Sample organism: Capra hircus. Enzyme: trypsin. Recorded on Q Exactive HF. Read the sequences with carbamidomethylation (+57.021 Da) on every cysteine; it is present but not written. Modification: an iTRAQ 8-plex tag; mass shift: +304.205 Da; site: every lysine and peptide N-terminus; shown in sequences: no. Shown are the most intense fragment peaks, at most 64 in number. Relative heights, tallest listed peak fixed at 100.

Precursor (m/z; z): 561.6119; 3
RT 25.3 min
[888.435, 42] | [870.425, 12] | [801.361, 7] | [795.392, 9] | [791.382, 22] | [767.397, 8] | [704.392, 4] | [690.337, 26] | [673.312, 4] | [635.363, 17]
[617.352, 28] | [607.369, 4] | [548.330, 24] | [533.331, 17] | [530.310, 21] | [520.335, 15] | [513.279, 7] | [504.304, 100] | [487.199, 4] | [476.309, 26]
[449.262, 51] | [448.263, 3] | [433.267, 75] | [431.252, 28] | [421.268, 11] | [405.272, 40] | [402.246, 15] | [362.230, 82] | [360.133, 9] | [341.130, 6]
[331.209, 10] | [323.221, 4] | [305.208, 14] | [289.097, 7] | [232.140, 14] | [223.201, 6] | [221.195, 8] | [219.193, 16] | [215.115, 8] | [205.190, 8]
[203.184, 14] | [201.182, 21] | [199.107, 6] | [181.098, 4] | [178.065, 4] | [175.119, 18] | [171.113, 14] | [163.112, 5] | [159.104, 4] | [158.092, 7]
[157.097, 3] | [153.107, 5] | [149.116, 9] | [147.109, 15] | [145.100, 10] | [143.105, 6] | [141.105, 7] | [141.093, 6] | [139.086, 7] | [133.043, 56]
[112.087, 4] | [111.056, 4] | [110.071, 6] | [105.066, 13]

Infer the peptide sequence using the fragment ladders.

Converting the precursor at m/z 561.6119 (3+) to neutral mass gives 1681.814 Da.

Beginning at water plus a proton (19.018), read the y ions from the C-terminus:
y1 175.119: +156.101 = R
y2 232.140: +57.021 = G
y3 331.209: +99.069 = V
y4 402.246: +71.037 = A
y5 530.310: +128.064 = Q
y6 690.337: +160.027 = C(+57.02)
y7 791.382: +101.045 = T
y8 888.435: +97.053 = P
How far from the last y ion to MH+? 794.39 = an unassigned stretch

b series | from N-terminus | start H+ (1.007):
b1 362.230: +361.223 = G with the terminal +304.21
b2 449.262: +87.032 = S
b3 548.330: +99.068 = V
b4 635.363: +87.033 = S
b5 795.392: +160.029 = C(+57.02)

GSVSCPTCQAVGR is the matched peptide, and its calculated mass is 1681.818 Da.

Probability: 99%
Fragment annotation: {"175.119": "y1+", "232.140": "y2+", "331.209": "y3+", "402.246": "y4+", "530.310": "y5+", "690.337": "y6+", "791.382": "y7+", "888.435": "y8+", "362.230": "b1+", "449.262": "b2+", "548.330": "b3+", "635.363": "b4+", "795.392": "b5+", "158.092": "y1-NH3+", "215.115": "y2-NH3+", "513.279": "y5-NH3+", "673.312": "y6-NH3+", "870.425": "y8-H2O+", "431.252": "b2-H2O+", "617.352": "b4-H2O+", "421.268": "a2+", "520.335": "a3+", "607.369": "a4+", "767.397": "a5+", "157.097": "int(VG)", "171.113": "int(AV)", "181.098": "int(PT-H2O)", "199.107": "int(PT)", "289.097": "int(CQ)", "360.133": "int(CQA)", "487.199": "int(PTCQ)", "112.087": "R-NH3 immonium", "133.043": "C(cam) immonium"}